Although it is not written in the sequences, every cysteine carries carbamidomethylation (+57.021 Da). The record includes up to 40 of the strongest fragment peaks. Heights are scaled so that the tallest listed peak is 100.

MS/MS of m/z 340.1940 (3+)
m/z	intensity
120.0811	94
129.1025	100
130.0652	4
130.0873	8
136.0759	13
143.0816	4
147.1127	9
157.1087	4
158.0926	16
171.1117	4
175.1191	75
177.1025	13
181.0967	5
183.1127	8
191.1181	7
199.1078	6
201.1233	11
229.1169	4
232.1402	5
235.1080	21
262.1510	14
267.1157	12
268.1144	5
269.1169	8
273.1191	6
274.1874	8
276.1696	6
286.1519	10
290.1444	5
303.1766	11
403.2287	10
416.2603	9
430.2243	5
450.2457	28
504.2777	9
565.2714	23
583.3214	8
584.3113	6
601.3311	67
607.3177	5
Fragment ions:
- 175.1191: y1 +R
- 403.2287: y3 +LD
- 504.2777: y4 +T
- 601.3311: y5 +P
- 143.0816: b2 +AA
- 157.1087: y1-H2O
- 158.0926: y1-NH3
- 273.1191: y2-NH3
- 583.3214: y5-H2O
- 171.1117: int(PT-CO)
- 181.0967: int(PT-H2O)
- 199.1078: int(PT)
- 201.1233: int(LD-CO)
- 229.1169: int(LD)
- 276.1696: int(FK)
- 120.0811: imm. F
Peptide call: AAFKPTLDR
Confidence: almost certain, 99%
Mods: none; Molecular formula: C46H75N13O13; Mass error: -0.5 ppm; Share of listed intensity explained: 50%; Observed mass: 1017.560 Da; Order not shown by the fragments: F3-K4, L7-D8

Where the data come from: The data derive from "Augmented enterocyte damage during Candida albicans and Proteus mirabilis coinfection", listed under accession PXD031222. Species listed for the study: Candida albicans and Proteus mirabilis HI4320. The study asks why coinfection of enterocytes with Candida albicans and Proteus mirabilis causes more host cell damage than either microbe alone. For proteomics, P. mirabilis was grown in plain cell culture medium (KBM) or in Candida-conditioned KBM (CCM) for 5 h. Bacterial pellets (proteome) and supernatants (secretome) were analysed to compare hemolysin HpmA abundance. Sample details: strain: HI4320; medium: KBM cell culture medium; treatment: none (unconditioned medium); time: 5 h. Protease: trypsin. These spectra were measured on Q Exactive HF.